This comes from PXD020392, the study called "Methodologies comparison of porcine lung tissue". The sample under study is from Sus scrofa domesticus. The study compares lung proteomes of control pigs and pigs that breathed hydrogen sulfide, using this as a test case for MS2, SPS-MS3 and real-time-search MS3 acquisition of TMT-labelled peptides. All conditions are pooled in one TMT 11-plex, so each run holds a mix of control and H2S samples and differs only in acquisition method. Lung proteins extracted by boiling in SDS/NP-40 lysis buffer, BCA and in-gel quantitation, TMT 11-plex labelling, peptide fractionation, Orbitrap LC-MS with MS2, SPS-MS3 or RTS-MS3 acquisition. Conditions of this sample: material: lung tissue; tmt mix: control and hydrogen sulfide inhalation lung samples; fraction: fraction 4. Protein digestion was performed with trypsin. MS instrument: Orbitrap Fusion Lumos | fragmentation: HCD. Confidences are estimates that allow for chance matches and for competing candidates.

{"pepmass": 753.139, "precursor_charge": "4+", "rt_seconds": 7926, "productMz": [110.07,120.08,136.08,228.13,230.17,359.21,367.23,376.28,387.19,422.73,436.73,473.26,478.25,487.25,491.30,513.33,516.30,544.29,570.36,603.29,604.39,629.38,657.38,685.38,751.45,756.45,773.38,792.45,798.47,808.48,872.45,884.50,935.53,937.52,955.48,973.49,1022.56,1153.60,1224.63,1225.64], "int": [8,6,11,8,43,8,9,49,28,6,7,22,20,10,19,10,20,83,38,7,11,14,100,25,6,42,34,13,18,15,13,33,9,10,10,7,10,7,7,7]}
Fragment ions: 376.28 y1 +K(tmt), 513.33 y2 +H, 570.36 y3 +G, 685.38 y4 +N(deam), 798.47 y5 +L, 935.53 y6 +H, 1022.56 y7 +S, 1153.60 y8 +M, 1224.63 y9 +A, 359.21 b1 +(tmt)-E, 473.26 b2 +N, 544.29 b3 +A, 657.38 b4 +L, 756.45 b5 +V, 884.50 b6 +Q, 516.30 a3, 629.38 a4, 228.13 internal VQ, 110.07 immonium H, 230.17 cleaved tag, 1225.64 y9 isotope
Putative IDs:
- (tmt)-ENALVQMADGSQAQLAMSHLN(deam)GHK(tmt) (99%)
Bonds covered: 15 of 23
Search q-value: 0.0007
Protein match: Polypyrimidine tract-binding protein 1 (PTBP1, Q29099)
Position in protein: 401-424
Protein's organism: Sus scrofa
Precursor neutral mass: 3008.527 Da